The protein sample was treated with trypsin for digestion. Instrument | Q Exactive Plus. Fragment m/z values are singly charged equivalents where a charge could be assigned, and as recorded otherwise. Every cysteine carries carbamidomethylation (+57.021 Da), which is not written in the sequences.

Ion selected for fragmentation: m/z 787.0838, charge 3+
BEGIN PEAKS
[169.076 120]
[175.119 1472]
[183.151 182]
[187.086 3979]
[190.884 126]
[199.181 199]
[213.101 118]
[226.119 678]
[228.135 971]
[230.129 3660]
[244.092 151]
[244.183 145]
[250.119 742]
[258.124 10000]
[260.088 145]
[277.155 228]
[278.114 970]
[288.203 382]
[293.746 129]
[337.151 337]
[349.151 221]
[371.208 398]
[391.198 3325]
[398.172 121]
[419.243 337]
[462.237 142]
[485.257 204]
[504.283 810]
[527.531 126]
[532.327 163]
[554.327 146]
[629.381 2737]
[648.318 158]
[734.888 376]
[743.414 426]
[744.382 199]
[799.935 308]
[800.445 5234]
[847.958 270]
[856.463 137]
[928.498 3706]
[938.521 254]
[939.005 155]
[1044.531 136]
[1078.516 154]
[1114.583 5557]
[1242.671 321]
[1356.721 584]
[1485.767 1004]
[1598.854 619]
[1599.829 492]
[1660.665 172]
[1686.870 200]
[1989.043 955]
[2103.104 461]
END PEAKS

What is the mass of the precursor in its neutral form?
Result 2358.230 Da; calc: (m/z − 1.00728) × 3.

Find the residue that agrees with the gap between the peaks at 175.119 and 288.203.
With a residue mass of 113.084, leucine or isoleucine (L/I) matches the gap of 113.084.

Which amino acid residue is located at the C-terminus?
Arginine, symbol R.

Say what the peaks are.
175.119 [y1] | 228.135 [internal IN] | 230.129 [a2] | 244.092 [internal EN] | 250.119 [internal NY-CO] | 258.124 [b2] | 277.155 [internal YL] | 278.114 [internal NY] | 288.203 [y2] | 371.208 [b3] | 391.198 [internal INY] | 419.243 [y3] | 485.257 [b4] | 504.283 [internal INYL] | 532.327 [y4] | 629.381 [y5] | 648.318 [b5] | 743.414 [y6] | 744.382 [b6-NH3] | 799.935 [y13++] | 800.445 [y7] | 847.958 [y14-NH3++] | 856.463 [y14++] | 928.498 [y8] | 1114.583 [y9] | 1242.671 [y10] | 1356.721 [y11] | 1485.767 [y12] | 1598.854 [y13] | 1989.043 [y16]

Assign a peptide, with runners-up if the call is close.
AWINYLIENKWQGNPLMLR
How sure: 98%
Also possible: nothing close

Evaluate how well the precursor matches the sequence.
The m/z should be 787.0842 in theory, so the error is -0.5 ppm.